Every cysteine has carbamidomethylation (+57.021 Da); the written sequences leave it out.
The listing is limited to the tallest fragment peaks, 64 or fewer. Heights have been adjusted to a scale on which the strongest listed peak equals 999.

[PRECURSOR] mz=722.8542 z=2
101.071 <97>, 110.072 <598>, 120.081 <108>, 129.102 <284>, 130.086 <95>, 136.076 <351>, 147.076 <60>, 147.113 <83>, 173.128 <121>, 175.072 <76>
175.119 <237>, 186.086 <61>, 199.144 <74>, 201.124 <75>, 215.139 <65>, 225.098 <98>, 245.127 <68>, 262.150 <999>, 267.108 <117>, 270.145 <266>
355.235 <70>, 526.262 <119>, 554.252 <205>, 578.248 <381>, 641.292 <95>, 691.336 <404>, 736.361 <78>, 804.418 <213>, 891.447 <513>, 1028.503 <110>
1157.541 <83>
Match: SSIEHSLLGGSDSR
Confidence: almost certain
Modified residues: none
Molecular formula: C58H97N19O24
Calculated mass: 1443.6954 Da
Matched intensity: 79%
Bonds covered: 9 of 13
Source protein: glycine--tRNA ligase (LOC100810476, I1KZJ9)
Residues: 96-109
Protein's organism: Glycine max
Order taken from the database: G9-D12
Ion assignments: 262.150 [y2], 110.072 [H immonium], 891.447 [y9], 691.336 [y7], 578.248 [y6], 270.145 [b3-18], 175.119 [y1], 804.418 [y8], 554.252 [b5], 173.128 [internal SI-28], 526.262 [a5], 267.108 [internal EH], 1028.503 [y10], 225.098 [internal HS], 641.292 [b6], 1157.541 [y11], 736.361 [b7-18], 175.072 [b2], 201.124 [internal SI], 245.127 [y2-17], 147.076 [a2]

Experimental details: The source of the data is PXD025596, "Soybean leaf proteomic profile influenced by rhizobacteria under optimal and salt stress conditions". Origin (species): Glycine max. The sample: material: leaf; setting: growth chamber, vermiculite; time: 28 days after planting. The sample was digested using trypsin. Tandem mass spectra were obtained on Q Exactive HF.